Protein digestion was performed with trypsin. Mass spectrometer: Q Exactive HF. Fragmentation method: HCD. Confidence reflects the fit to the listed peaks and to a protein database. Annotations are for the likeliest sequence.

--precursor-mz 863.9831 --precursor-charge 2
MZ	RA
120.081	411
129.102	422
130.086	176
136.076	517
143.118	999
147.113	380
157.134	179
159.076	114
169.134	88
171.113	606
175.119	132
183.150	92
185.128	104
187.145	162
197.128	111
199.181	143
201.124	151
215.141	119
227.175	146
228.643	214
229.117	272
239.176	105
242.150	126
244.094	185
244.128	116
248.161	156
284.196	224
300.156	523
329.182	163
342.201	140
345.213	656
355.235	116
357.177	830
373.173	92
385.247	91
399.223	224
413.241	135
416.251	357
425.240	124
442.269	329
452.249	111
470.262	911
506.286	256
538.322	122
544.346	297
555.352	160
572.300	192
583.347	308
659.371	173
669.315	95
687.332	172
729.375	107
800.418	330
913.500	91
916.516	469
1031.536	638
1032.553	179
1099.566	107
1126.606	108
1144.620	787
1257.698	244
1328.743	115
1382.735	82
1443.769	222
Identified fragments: 147.113 y1 +K, 248.161 y2 +T, 345.213 y3 +P, 416.251 y4 +A, 544.346 y5 +K, 659.371 y6 +D, 916.516 y9 +GSI, 1031.536 y10 +D, 1144.620 y11 +L, 1257.698 y12 +I, 1328.743 y13 +A, 1443.769 y14 +D, 171.113 b2 +GI, 284.196 b3 +I, 399.223 b4 +D, 470.262 b5 +A, 583.347 b6 +I, 129.102 y1-H2O, 130.086 y1-NH3, 1126.606 y11-H2O, 452.249 b5-H2O, 143.118 a2, 442.269 a5, 555.352 a6, 157.134 int. AI-CO, 185.128 int. AI, 199.181 int. II-CO, 201.124 int. SI, 227.175 int. II, 229.117 int. ID, 244.128 int. DK, 300.156 int. IDA, 342.201 int. IID, 373.173 int. LDGS, 413.241 int. IIDA
First choice: GIIDAILDGSIDKAPTK [0.99]
Mods: none; Elemental formula: C76H131N19O26; Error: +0.2 ppm; Matched intensity: 67%; Cleavages seen: 13 of 16; Observed mass: 1725.952 Da; Order not fixed by the main ion series: G1-I2, G9-I11